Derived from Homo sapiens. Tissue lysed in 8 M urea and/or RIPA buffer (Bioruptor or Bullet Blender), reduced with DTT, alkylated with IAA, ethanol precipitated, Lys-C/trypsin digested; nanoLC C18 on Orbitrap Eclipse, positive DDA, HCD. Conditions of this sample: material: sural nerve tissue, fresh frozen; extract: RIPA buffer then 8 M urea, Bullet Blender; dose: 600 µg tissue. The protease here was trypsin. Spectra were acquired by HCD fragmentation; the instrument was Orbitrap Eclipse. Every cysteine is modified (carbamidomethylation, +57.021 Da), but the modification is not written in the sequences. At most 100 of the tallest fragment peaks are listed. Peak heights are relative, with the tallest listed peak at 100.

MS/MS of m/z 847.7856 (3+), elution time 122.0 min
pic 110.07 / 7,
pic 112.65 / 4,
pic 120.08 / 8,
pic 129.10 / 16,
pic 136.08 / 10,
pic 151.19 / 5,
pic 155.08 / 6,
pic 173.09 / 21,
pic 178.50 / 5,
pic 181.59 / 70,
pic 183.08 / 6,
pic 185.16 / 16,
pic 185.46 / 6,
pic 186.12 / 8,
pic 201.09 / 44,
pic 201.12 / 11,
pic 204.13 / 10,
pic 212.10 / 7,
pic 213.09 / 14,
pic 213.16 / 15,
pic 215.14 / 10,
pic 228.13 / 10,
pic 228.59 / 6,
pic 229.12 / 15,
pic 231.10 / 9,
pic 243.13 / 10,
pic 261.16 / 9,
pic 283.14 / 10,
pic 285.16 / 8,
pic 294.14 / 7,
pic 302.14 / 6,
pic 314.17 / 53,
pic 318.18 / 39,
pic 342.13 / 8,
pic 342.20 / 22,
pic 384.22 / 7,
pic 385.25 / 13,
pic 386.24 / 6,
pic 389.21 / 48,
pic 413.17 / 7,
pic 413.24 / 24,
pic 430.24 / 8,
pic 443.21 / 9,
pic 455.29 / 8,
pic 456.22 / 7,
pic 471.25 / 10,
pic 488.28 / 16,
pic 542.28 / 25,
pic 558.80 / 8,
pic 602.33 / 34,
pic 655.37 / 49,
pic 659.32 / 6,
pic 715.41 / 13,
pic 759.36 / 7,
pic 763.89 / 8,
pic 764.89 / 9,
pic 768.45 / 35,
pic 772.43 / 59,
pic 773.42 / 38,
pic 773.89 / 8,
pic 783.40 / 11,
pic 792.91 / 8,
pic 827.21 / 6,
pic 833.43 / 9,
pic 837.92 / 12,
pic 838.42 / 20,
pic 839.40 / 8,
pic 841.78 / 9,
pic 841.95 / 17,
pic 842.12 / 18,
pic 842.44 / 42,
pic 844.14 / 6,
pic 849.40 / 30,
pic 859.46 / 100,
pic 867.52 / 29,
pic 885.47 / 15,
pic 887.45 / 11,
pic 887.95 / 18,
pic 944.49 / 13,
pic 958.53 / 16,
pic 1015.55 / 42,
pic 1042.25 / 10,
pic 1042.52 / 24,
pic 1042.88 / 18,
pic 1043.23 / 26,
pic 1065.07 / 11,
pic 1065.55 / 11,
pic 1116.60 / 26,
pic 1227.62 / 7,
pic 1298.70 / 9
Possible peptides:
- AELVEIIVETEAQTGVSGINVAGGGK | 99%
Mods: none | Calculated monoisotopic mass: 2540.3334 Da | Precursor error: +0.6 ppm | Share of listed intensity explained: 68% | From protein: Periaxin (PRX, Q9BXM0) | Position in protein: 14-39 | Organism: Homo sapiens | Order not shown by the fragments: A1-E2, E9-Q13, G25-K26
Fragment matches: y1-18 = 129.10, a2 = 173.09, b2-18 = 183.08, internal LV-28 = 185.16, y2-18 = 186.12, b2 = 201.09, internal VE-28 = 201.12, y2 = 204.13, internal ET-18 = 213.09, internal LV = 213.16, internal EL-28 = 215.14, internal IN = 228.13, internal VE = 229.12, internal ET = 231.10, internal EL = 243.13, y3 = 261.16, internal GIN = 285.16, internal TEA = 302.14, b3 = 314.17, y4 = 318.18, internal ELV = 342.20, internal GINV = 384.22, a4 = 385.25, y5 = 389.21, b4 = 413.24, internal LVEI = 455.29, y6-17 = 471.25, y6 = 488.28, b5 = 542.28, y13^2+ = 558.80, y7 = 602.33, b6 = 655.37, y8 = 715.41, y17-17^2+ = 764.89, b7 = 768.45, y9 = 772.43, y18^2+ = 837.92, y18^2+ isotope = 838.42, parent-18^3+ = 841.78, parent-17^3+ = 842.12, y10-17 = 842.44, y10 = 859.46, b8 = 867.52, y19^2+ = 887.45, y19^2+ isotope = 887.95, y11 = 958.53, y12 = 1015.55, y13 = 1116.60, y14-17 = 1227.62